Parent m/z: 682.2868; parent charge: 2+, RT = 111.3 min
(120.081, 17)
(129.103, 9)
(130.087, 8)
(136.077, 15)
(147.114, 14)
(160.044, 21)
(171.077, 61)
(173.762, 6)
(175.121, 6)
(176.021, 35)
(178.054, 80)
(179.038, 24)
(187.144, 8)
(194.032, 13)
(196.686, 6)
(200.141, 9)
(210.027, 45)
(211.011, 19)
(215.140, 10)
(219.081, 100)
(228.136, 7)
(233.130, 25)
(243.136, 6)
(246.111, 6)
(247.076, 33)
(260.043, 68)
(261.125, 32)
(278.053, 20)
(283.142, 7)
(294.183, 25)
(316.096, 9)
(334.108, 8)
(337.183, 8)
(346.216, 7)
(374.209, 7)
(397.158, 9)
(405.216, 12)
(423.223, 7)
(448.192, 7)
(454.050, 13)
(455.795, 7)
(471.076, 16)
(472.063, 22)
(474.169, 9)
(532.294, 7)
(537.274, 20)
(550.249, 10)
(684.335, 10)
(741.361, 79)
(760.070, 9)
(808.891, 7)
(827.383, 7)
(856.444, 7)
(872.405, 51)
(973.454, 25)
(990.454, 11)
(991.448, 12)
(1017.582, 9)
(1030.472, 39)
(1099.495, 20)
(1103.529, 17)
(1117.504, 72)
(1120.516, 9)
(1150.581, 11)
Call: DMSGTMGFNEFK
Posterior probability: 99%
Molecular formula: C58H86N14O20S2; Theoretical neutral mass: 1362.5584 Da; Mass error: +0.5 ppm; Intensity explained: 45%; Neutral mass: 1362.559 Da
Annotated peaks: [(120.081, "imm(F)"), (129.103, "y1-H2O"), (130.087, "y1-NH3"), (147.114, "y1"), (219.081, "a2"), (246.111, "int. SGT"), (247.076, "b2"), (294.183, "y2"), (316.096, "b3-H2O"), (334.108, "b3"), (405.216, "y3-H2O"), (423.223, "y3"), (474.169, "b5-H2O"), (537.274, "y4"), (550.249, "y10-H2O++"), (684.335, "y5"), (741.361, "y6"), (872.405, "y7"), (973.454, "y8"), (1030.472, "y9"), (1099.495, "y10-H2O"), (1117.504, "y10")]

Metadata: Source organism: Homo sapiens. Conditions of this sample: strain: Huh7.5; material: hepatoma cells; treatment: transfected with eYFP-ATZ; extract: GFP-Trap pull-down of eYFP-ATZ. The protease here was trypsin. Spectra were acquired by HCD fragmentation.